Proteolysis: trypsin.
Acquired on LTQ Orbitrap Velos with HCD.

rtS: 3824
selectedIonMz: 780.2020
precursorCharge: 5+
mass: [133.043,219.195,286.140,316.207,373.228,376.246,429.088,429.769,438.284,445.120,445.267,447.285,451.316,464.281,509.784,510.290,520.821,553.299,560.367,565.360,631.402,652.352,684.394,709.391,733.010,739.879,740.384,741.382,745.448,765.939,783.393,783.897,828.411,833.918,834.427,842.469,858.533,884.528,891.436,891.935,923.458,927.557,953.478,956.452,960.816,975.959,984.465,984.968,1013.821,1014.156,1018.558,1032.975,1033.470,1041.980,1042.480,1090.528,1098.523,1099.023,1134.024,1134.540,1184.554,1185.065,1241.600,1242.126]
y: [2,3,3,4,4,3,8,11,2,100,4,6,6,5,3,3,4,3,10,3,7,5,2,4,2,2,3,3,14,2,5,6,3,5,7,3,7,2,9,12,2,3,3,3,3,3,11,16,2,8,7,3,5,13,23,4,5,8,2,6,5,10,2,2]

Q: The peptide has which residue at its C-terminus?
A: K = lysine.

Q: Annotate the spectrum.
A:
- imm C(cam), 133.043
- IGD internal, 286.140
- b1, 376.246
- b2, 447.285
- y1, 451.316
- b3, 560.367
- y2, 565.360
- b4, 631.402
- y10²⁺, 739.879
- y10²⁺ isotope, 740.384
- b5, 745.448
- y11²⁺, 783.393
- y11²⁺ isotope, 783.897
- y12²⁺, 833.918
- y12²⁺ isotope, 834.427
- b6, 858.533
- y13²⁺, 891.436
- y13²⁺ isotope, 891.935
- y15-NH3²⁺, 975.959
- y15²⁺, 984.465
- y15²⁺ isotope, 984.968
- y25³⁺, 1013.821
- y25³⁺ isotope, 1014.156
- b7, 1018.558
- y16-H2O²⁺, 1032.975
- y16-NH3²⁺, 1033.470
- y16²⁺, 1041.980
- y16²⁺ isotope, 1042.480
- y17²⁺, 1098.523
- y17²⁺ isotope, 1099.023
- y18²⁺, 1134.024
- y18²⁺ isotope, 1134.540
- y19²⁺, 1184.554
- y19²⁺ isotope, 1185.065

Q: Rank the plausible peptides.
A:
- (itraq8)-AAIANLC(cam)IGDLITAIDGEDTSSM(ox)THLEAQNK(itraq8) [99%]

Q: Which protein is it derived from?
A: PDZ and LIM domain protein 1 (Pdlim1, P52944, Rattus norvegicus), residues 39 to 69.

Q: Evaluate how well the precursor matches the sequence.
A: The error is -0.5 ppm relative to the theoretical m/z of 780.2024.